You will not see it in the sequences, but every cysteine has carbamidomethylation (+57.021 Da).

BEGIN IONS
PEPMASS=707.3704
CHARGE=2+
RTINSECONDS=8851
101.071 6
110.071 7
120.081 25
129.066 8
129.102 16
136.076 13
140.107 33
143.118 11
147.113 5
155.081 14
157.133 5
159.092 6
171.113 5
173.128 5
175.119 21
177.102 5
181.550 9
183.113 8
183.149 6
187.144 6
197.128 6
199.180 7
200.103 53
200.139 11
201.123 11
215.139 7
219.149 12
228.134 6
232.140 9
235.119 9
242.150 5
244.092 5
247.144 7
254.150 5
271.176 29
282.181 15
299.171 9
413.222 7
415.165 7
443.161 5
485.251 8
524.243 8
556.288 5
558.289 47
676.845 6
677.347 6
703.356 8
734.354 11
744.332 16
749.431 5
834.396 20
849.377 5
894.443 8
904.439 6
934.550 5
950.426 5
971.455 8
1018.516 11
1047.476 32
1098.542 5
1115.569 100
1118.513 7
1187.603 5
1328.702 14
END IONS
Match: AGAVPK[Propionyl]MFFFSR (confidence 90%)
Monoisotopic mass: 1412.7275 Da
Precursor mass error: -0.9 ppm
Explained intensity: 50%
Bonds covered: 8 of 11
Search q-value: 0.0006
Organism: Homo sapiens
Order taken from the database: A1-G2, F9-S11
Matched peaks:
y1: 175.119
y4: 556.288
y5: 703.356
y6: 834.396
y7: 1018.516
y8: 1115.569
y8^2: 558.289
b2: 129.066
b3: 200.103
b4: 299.171
y8-NH3: 1098.542
a2: 101.071
a4: 271.176
int(AV-CO): 143.118
int(AV): 171.113
int(VP): 197.128
int(GAV): 228.134
int(PK[Propionyl]): 282.181
int(PK[Propionyl]M): 413.222
immonium F: 120.081

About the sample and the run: The study's record names Escherichia coli and Homo sapiens. Recorded for this sample: strain: A549; material: cells; treatment: no fixation; dose: 1 mM labeling reagent; time: 30 min labeling; medium: Ham's F-12K with 10% FBS. Protease for the digest: trypsin. Peptides were fragmented with HCD and the spectra were recorded on Orbitrap Eclipse.